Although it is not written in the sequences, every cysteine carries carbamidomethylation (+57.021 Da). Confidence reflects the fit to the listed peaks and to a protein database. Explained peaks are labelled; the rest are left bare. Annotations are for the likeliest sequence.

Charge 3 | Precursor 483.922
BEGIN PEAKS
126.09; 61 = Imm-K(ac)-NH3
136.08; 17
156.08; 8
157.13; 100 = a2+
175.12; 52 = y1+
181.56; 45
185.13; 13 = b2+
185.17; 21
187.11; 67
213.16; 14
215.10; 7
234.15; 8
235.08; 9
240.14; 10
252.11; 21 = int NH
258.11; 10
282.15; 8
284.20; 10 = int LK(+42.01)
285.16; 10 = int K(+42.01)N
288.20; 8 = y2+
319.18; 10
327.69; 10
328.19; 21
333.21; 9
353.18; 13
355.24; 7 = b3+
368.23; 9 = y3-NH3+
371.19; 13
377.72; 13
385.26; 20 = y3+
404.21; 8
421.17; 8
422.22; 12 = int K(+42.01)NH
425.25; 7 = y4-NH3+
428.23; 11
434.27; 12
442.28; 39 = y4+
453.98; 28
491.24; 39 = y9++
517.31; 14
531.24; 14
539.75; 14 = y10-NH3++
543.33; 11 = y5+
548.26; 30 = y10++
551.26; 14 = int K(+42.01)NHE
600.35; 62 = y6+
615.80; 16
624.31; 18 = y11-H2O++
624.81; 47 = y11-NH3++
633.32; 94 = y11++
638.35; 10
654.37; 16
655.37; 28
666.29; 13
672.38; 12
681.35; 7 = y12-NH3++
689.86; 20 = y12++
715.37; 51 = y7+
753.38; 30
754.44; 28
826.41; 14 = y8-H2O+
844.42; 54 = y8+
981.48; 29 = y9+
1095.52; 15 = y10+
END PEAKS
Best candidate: ALK(+42.01)NHEDGTGPLR, secure
Intensity explained: 61% | Backbone bonds with an ion: 12 of 12 | Protein: Chitin synthase 2 (CHS2, P14180) | Residues whose order the peaks leave open: none

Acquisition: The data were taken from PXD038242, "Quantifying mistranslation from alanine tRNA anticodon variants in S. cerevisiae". Species: Saccharomyces cerevisiae. Experimental condition: material: cells; medium: medium lacking leucine and uracil. The peptides come from proteins digested with trypsin. The peptide ions were fragmented by HCD; the mass spectrometer was Orbitrap Eclipse.